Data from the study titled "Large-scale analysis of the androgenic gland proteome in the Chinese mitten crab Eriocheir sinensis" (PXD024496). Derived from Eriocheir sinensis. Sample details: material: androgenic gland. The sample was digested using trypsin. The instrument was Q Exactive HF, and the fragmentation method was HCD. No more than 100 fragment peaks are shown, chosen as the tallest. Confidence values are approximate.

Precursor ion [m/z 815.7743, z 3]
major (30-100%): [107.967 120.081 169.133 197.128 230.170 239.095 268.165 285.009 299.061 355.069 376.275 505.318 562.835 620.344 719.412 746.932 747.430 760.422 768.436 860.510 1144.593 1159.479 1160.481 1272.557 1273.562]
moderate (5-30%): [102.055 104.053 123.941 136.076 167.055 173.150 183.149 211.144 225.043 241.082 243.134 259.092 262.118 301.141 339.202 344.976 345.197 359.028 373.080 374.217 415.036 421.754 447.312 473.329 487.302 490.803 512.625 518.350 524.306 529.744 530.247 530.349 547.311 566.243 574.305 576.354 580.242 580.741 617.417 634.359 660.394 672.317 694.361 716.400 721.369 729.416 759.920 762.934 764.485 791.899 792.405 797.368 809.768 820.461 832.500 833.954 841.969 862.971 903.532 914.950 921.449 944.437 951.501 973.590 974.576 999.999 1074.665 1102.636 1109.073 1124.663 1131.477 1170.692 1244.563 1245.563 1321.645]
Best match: no reliable match